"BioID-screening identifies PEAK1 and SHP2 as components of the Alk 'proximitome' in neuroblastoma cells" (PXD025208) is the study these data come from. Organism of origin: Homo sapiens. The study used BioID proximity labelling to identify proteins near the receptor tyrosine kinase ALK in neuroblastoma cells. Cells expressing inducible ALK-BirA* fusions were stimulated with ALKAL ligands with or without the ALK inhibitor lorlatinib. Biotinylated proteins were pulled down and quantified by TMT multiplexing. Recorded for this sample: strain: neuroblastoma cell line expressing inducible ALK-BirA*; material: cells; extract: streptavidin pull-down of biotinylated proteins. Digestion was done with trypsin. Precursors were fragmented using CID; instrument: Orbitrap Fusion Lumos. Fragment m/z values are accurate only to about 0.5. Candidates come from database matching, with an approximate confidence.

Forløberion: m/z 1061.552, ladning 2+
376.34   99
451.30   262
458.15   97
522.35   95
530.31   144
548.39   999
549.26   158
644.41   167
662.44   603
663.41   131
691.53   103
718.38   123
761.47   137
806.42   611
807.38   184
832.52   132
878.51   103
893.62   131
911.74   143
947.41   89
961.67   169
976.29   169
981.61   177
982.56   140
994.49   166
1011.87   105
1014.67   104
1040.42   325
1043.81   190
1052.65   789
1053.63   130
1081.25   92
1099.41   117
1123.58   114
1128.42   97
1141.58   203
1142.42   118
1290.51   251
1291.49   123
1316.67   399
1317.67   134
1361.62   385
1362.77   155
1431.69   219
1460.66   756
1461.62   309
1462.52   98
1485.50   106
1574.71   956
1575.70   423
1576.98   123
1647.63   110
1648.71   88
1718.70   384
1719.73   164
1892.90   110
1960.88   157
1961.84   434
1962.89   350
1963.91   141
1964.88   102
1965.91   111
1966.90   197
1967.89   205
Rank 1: [TMTpro]-VTWDSTFC[Methylthio]AVNPK[TMTpro], secure
Modifications: a TMTpro tag on the N-terminus, methylthio (MMTS) blocking on C8 and a TMTpro tag on K13
Molecular formula: C83[13C]14H150N18[15N]4O26S2
Calculated mass: 2121.0884 Da
Bonds covered: 10 of 12
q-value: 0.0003
Source protein: Coronin-1B (CORO1B, Q9BR76)
Position in protein: 34-46
Organism: Homo sapiens
Neutral mass: 2121.089 Da
Residues the ladder does not order: T2-W3, S5-T6
Fragment annotation: y1+ 451.30 | y2+ 548.39 | y3+ 662.44 | y4+ 761.47 | y5+ 832.52 | y6+ 981.61 | y9+ 1316.67 | y10+ 1431.69 | y12+ 1718.70 | b3+ 691.53 | b4+ 806.42 | b6+ 994.49 | b7+ 1141.58 | b8+ 1290.51 | b9+ 1361.62 | b10+ 1460.66 | b11+ 1574.71 | y2-H2O+ 530.31 | y3-H2O+ 644.41 | b7-H2O+ 1123.58 | a1+ 376.34 | precursor-H2O++ 1052.65 | y2+ M+1 549.26 | b4+ M+1 807.38 | y6+ M+1 982.56 | b7+ M+1 1142.42 | b8+ M+1 1291.49 | y9+ M+1 1317.67 | b9+ M+1 1362.77 | b10+ M+1 1461.62 | b11+ M+1 1575.70 | y12+ M+1 1719.73